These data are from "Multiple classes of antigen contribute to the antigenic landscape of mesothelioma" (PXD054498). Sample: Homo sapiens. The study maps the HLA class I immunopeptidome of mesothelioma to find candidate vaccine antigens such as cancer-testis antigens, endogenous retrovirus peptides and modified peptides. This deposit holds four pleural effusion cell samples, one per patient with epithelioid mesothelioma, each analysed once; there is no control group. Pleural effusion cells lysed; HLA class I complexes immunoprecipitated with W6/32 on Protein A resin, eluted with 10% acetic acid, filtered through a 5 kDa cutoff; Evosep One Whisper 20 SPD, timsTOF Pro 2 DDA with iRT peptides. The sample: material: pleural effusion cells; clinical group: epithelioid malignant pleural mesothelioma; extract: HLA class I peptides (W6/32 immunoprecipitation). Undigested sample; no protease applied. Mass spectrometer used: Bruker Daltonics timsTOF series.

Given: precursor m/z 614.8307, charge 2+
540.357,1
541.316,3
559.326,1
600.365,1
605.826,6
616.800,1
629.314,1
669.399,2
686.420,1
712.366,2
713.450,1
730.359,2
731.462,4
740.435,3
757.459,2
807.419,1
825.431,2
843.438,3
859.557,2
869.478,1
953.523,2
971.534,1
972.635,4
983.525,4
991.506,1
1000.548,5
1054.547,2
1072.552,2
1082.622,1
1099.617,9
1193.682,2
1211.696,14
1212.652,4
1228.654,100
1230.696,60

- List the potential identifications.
  #1 EVNEAELLRR (prob. 99%)

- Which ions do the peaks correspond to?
  757.459 is y6, 1000.548 is y8, 1099.617 is y9, 1054.547 is b9, 540.357 is y4-NH3, 669.399 is y5-NH3, 740.435 is y6-NH3, 869.478 is y7-NH3, 983.525 is y8-NH3, 605.826 is parent-H2O(2+), 1228.654 is parent

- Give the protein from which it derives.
  Caveolae-associated protein 1 (CAVIN1, Q6NZI2), residues 139 to 148.